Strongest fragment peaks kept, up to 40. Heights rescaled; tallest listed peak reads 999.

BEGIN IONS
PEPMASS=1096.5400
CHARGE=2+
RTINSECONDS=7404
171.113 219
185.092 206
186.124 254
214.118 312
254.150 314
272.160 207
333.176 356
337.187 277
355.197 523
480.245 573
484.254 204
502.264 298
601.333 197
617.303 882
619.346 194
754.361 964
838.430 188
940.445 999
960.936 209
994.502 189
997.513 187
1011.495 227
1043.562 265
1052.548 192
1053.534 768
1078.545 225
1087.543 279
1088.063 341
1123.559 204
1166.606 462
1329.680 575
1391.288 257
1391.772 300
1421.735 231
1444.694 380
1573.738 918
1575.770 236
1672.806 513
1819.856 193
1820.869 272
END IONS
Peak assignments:
333.176: y3+ +GEK
480.245: y4+ +F
617.303: y5+ +H
754.361: y6+ +H
940.445: y7+ +W
1053.534: y8+ +L
1166.606: y9+ +L
1329.680: y10+ +Y
1444.694: y11+ +D
1573.738: y12+ +E
1672.806: y13+ +V
1011.495: y16++ +TTF
171.113: b2+ +GL
272.160: b3+ +T
619.346: b6+ +TFV
1575.770: b13+
254.150: b3-H2O+
355.197: b4-H2O+
502.264: b5-H2O+
601.333: b6-H2O+
1087.543: precursor-H2O++
Interpretation: GLTTFVEDYLLWHHFGEK (0.99)
PTMs: none
Molecular formula: C105H146N24O28
Monoisotopic mass: 2191.0738 Da
Precursor error: -3.8 ppm
Precursor neutral mass: 2191.065 Da
Residues the ladder does not order: G1-L2, T4-F5, G16-K18

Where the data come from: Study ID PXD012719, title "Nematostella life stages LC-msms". Species sampled: Nematostella vectensis. Proteins were subjected to digestion with trypsin. Instrument = Q Exactive; fragmentation = HCD.